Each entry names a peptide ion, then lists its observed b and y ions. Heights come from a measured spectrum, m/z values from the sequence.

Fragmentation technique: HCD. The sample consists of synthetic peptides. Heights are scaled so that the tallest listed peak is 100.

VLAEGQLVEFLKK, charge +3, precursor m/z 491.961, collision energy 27
```
[147.113, 4] (y1)
[213.160, 17] (b2)
[275.208, 4] (y2)
[284.197, 1] (b3)
[388.292, 2] (y3)
[502.811, 1] (y8 2+)
[531.321, 16] (y9 2+)
[535.360, 5] (y4)
[595.843, 12] (y10 2+)
[598.320, 4] (b6)
[631.361, 100] (y11 2+)
[664.403, 12] (y5)
[687.903, 31] (y12 2+)
[711.404, 2] (b7)
[763.471, 12] (y6)
[876.555, 9] (y7)
[1061.635, 8] (y9)
[1190.678, 1] (y10)
```

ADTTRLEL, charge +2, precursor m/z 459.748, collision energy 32
```
[132.102, 46] (y1)
[187.071, 32] (b2)
[261.145, 2] (y2)
[265.668, 2] (y4 2+)
[273.138, 1] (b5 2+)
[288.119, 4] (b3)
[366.716, 3] (y6 2+)
[394.201, 2] (b7 2+)
[530.330, 14] (y4)
[545.268, 15] (b5)
[631.377, 38] (y5)
[658.352, 10] (b6)
[732.425, 100] (y6)
[787.394, 33] (b7)
[847.452, 33] (y7)
```

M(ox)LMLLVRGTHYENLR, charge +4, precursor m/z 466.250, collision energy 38
```
[175.119, 49] (y1)
[261.127, 17] (b2)
[288.203, 12] (y2)
[347.680, 3] (y5 2+)
[390.216, 5] (b10 3+)
[392.167, 2] (b3)
[402.246, 31] (y3)
[415.555, 3] (y10 3+)
[416.209, 11] (y6 2+)
[453.249, 3] (y11 3+)
[465.767, 5] (b8 2+)
[490.944, 11] (y12 3+)
[495.244, 7] (y8 2+)
[531.289, 52] (y4)
[573.294, 10] (y9 2+)
[622.828, 35] (y10 2+)
[679.370, 99] (y11 2+)
[694.352, 66] (y5)
[735.912, 100] (y12 2+)
[801.433, 4] (y13 2+)
[831.411, 11] (y6)
[932.458, 3] (y7)
[989.480, 19] (y8)
```

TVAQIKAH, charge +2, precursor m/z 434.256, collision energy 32
```
[156.077, 100] (y1)
[201.123, 69] (b2)
[227.114, 36] (y2)
[272.160, 11] (b3)
[334.198, 23] (y6 2+)
[355.209, 40] (y3)
[468.293, 37] (y4)
[596.352, 12] (y5)
[667.389, 89] (y6)
```

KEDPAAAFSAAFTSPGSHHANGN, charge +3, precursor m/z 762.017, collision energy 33
```
[133.061, 28] (y1)
[190.082, 6] (y2)
[258.145, 7] (b2)
[304.125, 6] (y3)
[306.653, 4] (b6 2+)
[342.172, 11] (b7 2+)
[373.172, 53] (b3)
[375.162, 2] (y4)
[397.170, 3] (y8 2+)
[415.706, 12] (b8 2+)
[445.697, 62] (y9 2+)
[459.222, 30] (b9 2+)
[470.225, 4] (b4)
[489.213, 19] (y10 2+)
[494.740, 14] (b10 2+)
[512.221, 42] (y5)
[530.259, 20] (b11 2+)
[539.737, 3] (y11 2+)
[541.262, 13] (b5)
[612.299, 41] (b6)
[649.280, 17] (y6)
[654.317, 5] (b13 2+)
[683.336, 72] (b7)
[736.312, 8] (y7)
[793.334, 20] (y8)
[801.358, 3] (y16 2+)
[830.404, 26] (b8)
[872.395, 8] (y18 2+)
[890.386, 100] (y9)
[917.436, 19] (b9)
[956.440, 4] (y20 2+)
[977.418, 30] (y10)
[988.473, 36] (b10)
[1059.510, 56] (b11)
[1078.466, 23] (y11)
[1206.579, 5] (b12)
[1225.534, 7] (y12)
[1296.572, 5] (y13)
```

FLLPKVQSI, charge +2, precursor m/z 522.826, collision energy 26
```
[132.102, 3] (y1)
[219.134, 8] (y2)
[261.160, 83] (b2)
[336.208, 4] (y6 2+)
[347.193, 2] (y3)
[374.244, 12] (b3)
[392.750, 15] (y7 2+)
[446.261, 1] (y4)
[574.356, 3] (y5)
[671.409, 100] (y6)
[698.460, 1] (b6)
[784.493, 50] (y7)
[826.519, 6] (b7)
[897.577, 4] (y8)
[913.551, 3] (b8)
```

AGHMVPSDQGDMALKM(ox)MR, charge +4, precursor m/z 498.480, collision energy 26
```
[129.066, 1] (b2)
[175.119, 5] (y1)
[266.125, 14] (b3)
[297.147, 16] (b6 2+)
[340.663, 7] (b7 2+)
[347.691, 4] (y5 2+)
[383.209, 7] (y6 2+)
[397.165, 31] (b4)
[398.176, 17] (b8 2+)
[448.729, 20] (y7 2+)
[453.195, 16] (y3)
[462.206, 5] (b9 2+)
[496.234, 100] (b5)
[506.243, 10] (y8 2+)
[534.754, 89] (y9 2+)
[581.290, 13] (y4)
[598.783, 41] (y10 2+)
[656.296, 31] (y11 2+)
[680.318, 8] (b7)
[694.374, 9] (y5)
[699.812, 25] (y12 2+)
[705.811, 5] (b14 2+)
[748.339, 4] (y13 2+)
[765.411, 6] (y6)
[795.345, 7] (b8)
[896.451, 3] (y7)
```

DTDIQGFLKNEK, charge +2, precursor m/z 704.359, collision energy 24
```
[332.109, 100] (b3)
[538.809, 50] (y9 2+)
[573.251, 100] (b5)
[646.846, 100] (y11 2+)
[835.467, 100] (y7)
[963.526, 100] (y8)
```

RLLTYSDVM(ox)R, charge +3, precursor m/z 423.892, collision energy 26
```
[211.115, 6] (y3 2+)
[242.666, 2] (b4 2+)
[268.628, 3] (y4 2+)
[270.192, 12] (b2)
[312.145, 11] (y5 2+)
[322.154, 22] (y2)
[367.713, 4] (b6 2+)
[383.277, 37] (b3)
[393.676, 5] (y6 2+)
[421.223, 38] (y3)
[484.324, 100] (b4)
[536.250, 42] (y4)
[623.282, 65] (y5)
[647.388, 36] (b5)
[734.420, 3] (b6)
[786.345, 7] (y6)
[849.446, 7] (b7)
```

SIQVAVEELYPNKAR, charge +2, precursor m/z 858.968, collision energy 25
```
[329.182, 100] (b3)
[428.250, 60] (b4)
[499.287, 60] (b5)
[585.347, 100] (y5)
[598.356, 20] (b6)
[694.880, 20] (y12 2+)
[748.410, 80] (y6)
[758.910, 60] (y13 2+)
[856.441, 20] (b8)
[861.494, 40] (y7)
[990.537, 40] (y8)
[1119.579, 100] (y9)
[1218.648, 60] (y10)
[1289.685, 80] (y11)
[1388.753, 20] (y12)
```

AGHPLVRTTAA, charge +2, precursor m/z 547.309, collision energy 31
```
[266.125, 60] (b3)
[363.178, 1] (b4)
[414.751, 9] (y8 2+)
[467.267, 3] (b9 2+)
[476.262, 1] (b5)
[483.280, 19] (y9 2+)
[502.785, 4] (b10 2+)
[511.791, 3] (y10 2+)
[519.289, 2] (y5)
[575.330, 1] (b6)
[618.357, 4] (y6)
[731.431, 6] (b7)
[828.494, 100] (y8)
```

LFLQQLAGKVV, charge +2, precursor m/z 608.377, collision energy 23
```
[118.086, 8] (y1)
[217.155, 37] (y2)
[261.160, 56] (b2)
[345.250, 7] (y3)
[374.244, 16] (b3)
[402.271, 31] (y4)
[421.758, 3] (y8 2+)
[473.308, 27] (y5)
[478.300, 19] (y9 2+)
[500.303, 78] (b9 2+)
[502.302, 17] (b4)
[549.837, 100] (b10 2+)
[551.835, 5] (y10 2+)
[586.392, 21] (y6)
[630.361, 19] (b5)
[714.451, 21] (y7)
[743.445, 25] (b6)
[814.482, 39] (b7)
[842.509, 28] (y8)
[871.504, 20] (b8)
[955.594, 46] (y9)
[999.599, 56] (b9)
[1098.667, 17] (b10)
[1102.662, 6] (y10)
```